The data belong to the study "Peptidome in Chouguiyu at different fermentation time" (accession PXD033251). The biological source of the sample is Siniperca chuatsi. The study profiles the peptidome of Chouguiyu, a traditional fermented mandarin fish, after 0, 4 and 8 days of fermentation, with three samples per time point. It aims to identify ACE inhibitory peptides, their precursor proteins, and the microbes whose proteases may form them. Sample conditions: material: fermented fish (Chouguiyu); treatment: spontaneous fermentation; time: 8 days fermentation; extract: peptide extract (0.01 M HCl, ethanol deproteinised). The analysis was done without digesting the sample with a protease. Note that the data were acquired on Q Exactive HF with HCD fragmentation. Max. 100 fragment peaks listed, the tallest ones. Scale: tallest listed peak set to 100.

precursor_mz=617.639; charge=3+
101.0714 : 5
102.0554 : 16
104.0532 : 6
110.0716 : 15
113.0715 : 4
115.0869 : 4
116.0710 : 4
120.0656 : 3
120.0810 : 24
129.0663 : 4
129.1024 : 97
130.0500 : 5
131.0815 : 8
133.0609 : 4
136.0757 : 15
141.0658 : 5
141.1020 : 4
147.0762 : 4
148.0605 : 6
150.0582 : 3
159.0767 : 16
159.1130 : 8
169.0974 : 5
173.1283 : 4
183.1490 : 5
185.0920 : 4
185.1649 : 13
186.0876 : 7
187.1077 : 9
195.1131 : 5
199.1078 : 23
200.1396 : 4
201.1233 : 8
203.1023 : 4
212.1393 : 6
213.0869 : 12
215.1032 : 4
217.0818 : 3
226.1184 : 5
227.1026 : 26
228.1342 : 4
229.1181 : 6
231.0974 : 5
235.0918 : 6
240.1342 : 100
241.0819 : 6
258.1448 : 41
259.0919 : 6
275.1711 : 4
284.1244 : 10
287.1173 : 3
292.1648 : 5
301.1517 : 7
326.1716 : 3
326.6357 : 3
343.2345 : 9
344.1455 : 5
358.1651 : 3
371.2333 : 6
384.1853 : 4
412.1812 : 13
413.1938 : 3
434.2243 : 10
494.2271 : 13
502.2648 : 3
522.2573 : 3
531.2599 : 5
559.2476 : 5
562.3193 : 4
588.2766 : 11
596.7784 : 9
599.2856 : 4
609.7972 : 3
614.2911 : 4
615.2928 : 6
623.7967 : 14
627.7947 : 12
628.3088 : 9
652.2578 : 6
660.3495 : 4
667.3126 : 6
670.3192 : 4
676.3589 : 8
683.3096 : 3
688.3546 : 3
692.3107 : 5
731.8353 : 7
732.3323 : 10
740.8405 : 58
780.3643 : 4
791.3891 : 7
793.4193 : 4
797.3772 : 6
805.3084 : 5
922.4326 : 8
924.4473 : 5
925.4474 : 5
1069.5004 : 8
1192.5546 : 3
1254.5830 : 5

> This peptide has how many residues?
The peptide has 17 residues.

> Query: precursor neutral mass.
1849.895 Da [(m/z − 1.00728) × 3].

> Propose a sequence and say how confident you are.
ASVIPEGQFMDNKKASE
Probability correct: 0.99
Other contenders: none

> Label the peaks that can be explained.
- b3-18, 240.1342
- y13^2, 740.8405
- b3, 258.1448
- int. PE, 227.1026
- imm(F), 120.0810
- int. PE-28, 199.1078
- imm(E), 102.0554
- b2, 159.0767
- int. PEGQ, 412.1812
- y11^2, 627.7947
- y4, 434.2243
- int. PEG, 284.1244
- y13-17^2, 732.3323
- a4, 343.2345
- int. SV, 187.1077
- a2, 131.0815
- y8, 922.4326
- y6, 676.3589
- int. SV-28, 159.1130
- y9, 1069.5004
- y13-18^2, 731.8353
- y7, 791.3891
- int. GQ, 186.0876
- b4, 371.2333
- y1, 148.0605
- imm(M), 104.0532
- y14^2, 797.3772
- y2, 235.0918
- y11, 1254.5830
- y12^2, 692.3107
- y1-18, 130.0500
- b2-18, 141.0658
- int. PEGQF, 559.2476
- int. SV-18, 169.0974
- imm(Q), 101.0714
- y10^2, 599.2856
- int. KA, 200.1396
- y5, 562.3193
- y2-18, 217.0818
- y12-18^2, 683.3096

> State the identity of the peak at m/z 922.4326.
The peak at m/z 922.4326 is the ion y8, which here means the last 8 residues (MDNKKASE), charge 1+.